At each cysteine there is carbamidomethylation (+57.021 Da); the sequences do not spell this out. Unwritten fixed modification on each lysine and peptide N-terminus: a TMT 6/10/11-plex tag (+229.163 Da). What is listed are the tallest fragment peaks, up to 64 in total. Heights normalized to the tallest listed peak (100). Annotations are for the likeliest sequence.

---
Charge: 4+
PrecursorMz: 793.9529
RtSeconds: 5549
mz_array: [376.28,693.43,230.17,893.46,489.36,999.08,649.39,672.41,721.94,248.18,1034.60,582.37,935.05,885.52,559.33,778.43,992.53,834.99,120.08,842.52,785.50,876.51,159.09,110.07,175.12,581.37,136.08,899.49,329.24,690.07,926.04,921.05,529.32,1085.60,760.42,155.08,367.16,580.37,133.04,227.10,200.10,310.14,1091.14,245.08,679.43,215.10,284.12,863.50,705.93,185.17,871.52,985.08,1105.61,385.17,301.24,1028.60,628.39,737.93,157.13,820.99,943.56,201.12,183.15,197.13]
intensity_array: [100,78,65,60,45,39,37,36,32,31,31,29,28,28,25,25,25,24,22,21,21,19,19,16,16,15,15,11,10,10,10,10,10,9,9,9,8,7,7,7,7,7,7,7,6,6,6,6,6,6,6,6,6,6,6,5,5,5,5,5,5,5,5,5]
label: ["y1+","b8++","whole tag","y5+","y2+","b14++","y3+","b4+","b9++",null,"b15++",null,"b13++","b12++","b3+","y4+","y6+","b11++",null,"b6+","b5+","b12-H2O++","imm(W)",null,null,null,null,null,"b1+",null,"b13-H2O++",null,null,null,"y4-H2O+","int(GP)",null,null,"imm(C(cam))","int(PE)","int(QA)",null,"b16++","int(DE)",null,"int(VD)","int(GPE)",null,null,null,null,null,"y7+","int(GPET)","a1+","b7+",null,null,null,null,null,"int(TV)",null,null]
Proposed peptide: VTEILGWKGPETVQALVDECIK
Probability correct: 0.99
Formula: C135[13C]12H241N30[15N]3O41S; Calculated mass: 3171.7822 Da; Explained intensity: 75%; Backbone bonds with an ion: 19 of 21; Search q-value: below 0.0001; From protein: Inorganic pyrophosphatase (ppa, Q31NF6); Taxon: Synechococcus elongatus; Precursor neutral mass: 3171.782 Da; Stretches of unproven order: T2-E3, P10-E11

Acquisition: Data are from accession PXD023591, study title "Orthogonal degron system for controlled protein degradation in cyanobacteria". Taxon: Synechococcus elongatus PCC 7942 = FACHB-805. Sample conditions: strain: PCC 7942; method: TMT labelling, nanoLC-MS/MS Q Exactive HF-X, HCD DDA; mixed conditions: uninduced, 2 h induced, 4 h induced degron system (3 replicates each). Peptides were generated by digestion with trypsin.